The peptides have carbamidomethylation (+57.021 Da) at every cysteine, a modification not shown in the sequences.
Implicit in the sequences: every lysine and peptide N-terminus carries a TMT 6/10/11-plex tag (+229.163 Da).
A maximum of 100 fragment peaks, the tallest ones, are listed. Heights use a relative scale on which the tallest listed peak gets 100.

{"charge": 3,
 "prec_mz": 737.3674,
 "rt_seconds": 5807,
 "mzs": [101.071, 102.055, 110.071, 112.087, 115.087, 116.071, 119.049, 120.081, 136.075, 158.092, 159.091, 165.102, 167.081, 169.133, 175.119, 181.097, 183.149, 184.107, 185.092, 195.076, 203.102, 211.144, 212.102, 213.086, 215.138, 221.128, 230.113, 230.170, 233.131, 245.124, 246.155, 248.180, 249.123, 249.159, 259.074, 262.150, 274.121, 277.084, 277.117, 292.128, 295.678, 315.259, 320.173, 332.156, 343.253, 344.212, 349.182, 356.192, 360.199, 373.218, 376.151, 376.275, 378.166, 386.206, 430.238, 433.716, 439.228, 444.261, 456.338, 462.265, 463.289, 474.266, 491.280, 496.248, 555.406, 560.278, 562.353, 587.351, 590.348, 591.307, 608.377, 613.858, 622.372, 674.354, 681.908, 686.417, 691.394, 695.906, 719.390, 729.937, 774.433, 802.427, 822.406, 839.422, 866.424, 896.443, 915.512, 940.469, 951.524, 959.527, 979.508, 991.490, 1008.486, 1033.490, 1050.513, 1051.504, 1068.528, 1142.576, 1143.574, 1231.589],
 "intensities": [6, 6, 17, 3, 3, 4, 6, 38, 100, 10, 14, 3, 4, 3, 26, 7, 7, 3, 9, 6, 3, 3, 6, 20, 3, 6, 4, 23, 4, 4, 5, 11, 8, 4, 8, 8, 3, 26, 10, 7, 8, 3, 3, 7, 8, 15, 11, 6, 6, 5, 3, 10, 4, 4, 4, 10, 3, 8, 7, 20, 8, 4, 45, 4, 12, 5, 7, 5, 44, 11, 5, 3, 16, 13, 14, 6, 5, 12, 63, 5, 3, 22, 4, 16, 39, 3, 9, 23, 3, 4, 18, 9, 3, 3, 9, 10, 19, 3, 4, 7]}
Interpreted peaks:
y1 +R	175.119
y2 +S	262.150
y3 +S	349.182
y4 +L	462.265
y5 +E	591.307
y7 +TF	839.422
y8 +T	940.469
y9 +Q	1068.528
y10 +Y	1231.589
b1 +N	344.212
b2 +F	491.280
b3 +V	590.348
b4 +E	719.390
b5 +M(+15.99)	866.424
b6 +L	979.508
b7 +Y	1142.576
y1-NH3	158.092
y2-NH3	245.124
y3-NH3	332.156
y9-H2O	1050.513
y9-NH3	1051.504
b5-CH4SO	802.427
b6-CH4SO	915.512
a2	463.289
a3	562.353
a4	691.394
int TT-H2O	185.092
int TT	203.102
int QT-H2O	212.102
int TF-CO	221.128
int QT	230.113
int TF	249.123
int EM(+15.99)-H2O	259.074
int EM(+15.99)	277.084
int FE	277.117
int YQ	292.128
int VEM(+15.99)	376.151
int TFE	378.166
immonium Q	101.071
immonium E	102.055
immonium R-NH3	112.087
immonium F	120.081
immonium Y	136.075
cleaved tag	230.170
b7 13C	1143.574
Candidate peptides:
1) NFVEM(+15.99)LYQTTFELSSR - 0.99
PTMs: oxidation on M5
Chemical formula: C96[13C]4H153N22[15N]O31S
Precursor mass error: -5.6 ppm
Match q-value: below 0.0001
Protein's organism: Mus musculus
Precursor neutral mass: 2209.080 Da
Order taken from the database: T10-F11

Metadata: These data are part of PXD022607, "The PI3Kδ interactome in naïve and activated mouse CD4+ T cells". The sample was taken from Mus musculus. Sample details: material: CD4+ T cell blasts; extract: streptavidin affinity purification; mixed: p110δ-AviTag vs control pull-down, unstimulated vs TCR-stimulated. Peptides were produced with trypsin as the protease. Run on Q Exactive Plus, fragmented with HCD.